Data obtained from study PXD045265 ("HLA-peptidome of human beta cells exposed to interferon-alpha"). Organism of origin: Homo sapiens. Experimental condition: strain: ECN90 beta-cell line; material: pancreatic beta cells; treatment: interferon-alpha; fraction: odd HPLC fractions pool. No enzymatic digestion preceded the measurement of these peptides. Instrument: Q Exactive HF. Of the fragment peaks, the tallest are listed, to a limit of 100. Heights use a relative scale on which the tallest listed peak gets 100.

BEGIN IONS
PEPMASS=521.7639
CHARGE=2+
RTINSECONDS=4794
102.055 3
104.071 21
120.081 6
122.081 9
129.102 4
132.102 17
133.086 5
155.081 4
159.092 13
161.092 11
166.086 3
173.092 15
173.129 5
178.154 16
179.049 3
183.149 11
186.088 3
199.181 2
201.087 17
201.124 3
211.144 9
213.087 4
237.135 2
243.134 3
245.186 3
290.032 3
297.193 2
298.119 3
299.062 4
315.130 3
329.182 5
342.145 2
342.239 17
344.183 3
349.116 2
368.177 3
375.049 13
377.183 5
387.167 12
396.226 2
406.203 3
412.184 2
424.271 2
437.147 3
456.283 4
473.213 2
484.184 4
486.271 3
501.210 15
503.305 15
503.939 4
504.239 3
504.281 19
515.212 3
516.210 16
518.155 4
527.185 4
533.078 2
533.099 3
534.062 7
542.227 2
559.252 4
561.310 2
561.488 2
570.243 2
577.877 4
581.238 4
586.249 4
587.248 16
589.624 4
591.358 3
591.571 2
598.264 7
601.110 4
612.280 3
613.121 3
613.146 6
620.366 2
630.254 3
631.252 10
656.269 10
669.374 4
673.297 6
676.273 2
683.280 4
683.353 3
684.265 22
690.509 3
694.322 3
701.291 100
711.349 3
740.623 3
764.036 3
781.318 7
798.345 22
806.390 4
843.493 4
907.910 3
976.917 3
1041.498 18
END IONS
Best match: AEWEANPLI 0.99
Modified residues: none; Theoretical neutral mass: 1041.5131 Da; Intensity explained: 49%; Cleavages seen: 7 of 8; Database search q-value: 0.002; From protein: RPA-interacting protein (RPAIN, Q86UA6); Protein positions: 128-136; Taxon: Homo sapiens; Precursor neutral mass: 1041.513 Da; Order taken from the database: A1-E2
Explained peaks:
- 132.10: y1 +I
- 245.19: y2 +L
- 342.24: y3 +P
- 456.28: y4 +N
- 201.09: b2 +AE
- 387.17: b3 +W
- 516.21: b4 +E
- 587.25: b5 +A
- 701.29: b6 +N
- 798.35: b7 +P
- 683.28: b6-H2O
- 684.27: b6-NH3
- 781.32: b7-NH3
- 173.09: a2
- 559.25: a5
- 673.30: a6
- 183.15: int PL-CO
- 186.09: int AN
- 211.14: int PL
- 315.13: int EAN
- 396.23: int ANPL
- 412.18: int EANP
- 501.21: int WEAN
- 102.06: E immonium
- 159.09: W immonium